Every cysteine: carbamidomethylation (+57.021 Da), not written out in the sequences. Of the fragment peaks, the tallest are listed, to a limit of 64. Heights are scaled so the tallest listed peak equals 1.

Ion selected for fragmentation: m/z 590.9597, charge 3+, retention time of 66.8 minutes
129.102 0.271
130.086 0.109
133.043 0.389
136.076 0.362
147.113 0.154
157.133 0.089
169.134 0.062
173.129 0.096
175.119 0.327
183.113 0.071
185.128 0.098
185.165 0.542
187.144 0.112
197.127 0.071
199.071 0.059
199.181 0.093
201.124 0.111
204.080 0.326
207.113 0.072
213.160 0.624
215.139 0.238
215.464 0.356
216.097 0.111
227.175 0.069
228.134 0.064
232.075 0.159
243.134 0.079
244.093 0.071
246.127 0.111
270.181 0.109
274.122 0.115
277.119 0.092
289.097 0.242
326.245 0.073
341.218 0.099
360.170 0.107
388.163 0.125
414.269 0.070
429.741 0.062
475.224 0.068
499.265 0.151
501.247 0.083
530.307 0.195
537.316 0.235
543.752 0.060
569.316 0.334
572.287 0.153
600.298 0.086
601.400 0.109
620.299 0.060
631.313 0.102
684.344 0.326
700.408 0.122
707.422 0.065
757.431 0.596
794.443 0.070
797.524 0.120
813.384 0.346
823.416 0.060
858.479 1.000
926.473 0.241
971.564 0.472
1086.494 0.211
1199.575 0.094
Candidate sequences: {"CAGVIALCLEDGSLHR": "99%"}
Elemental formula: C73H123N23O24S2
Theoretical neutral mass: 1769.8553 Da
Intensity explained: 33%
Bonds covered: 11 of 15
Precursor neutral mass: 1769.857 Da
Fragment ions:
mz,ion
133.043,a1
813.384,y7
569.316,y5
175.119,y1
204.080,a2
684.344,y6
289.097,b3
926.473,y8
1086.494,y9
232.075,b2
572.287,b6
388.163,b4
270.181,int(GVI)
360.170,a4
341.218,int(AGVI)
1199.575,y10
600.298,y10++
501.247,b5
228.134,int(AGV)
543.752,y9++

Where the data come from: The sample was digested using trypsin. Instrument and fragmentation method: Q Exactive HF-X, HCD.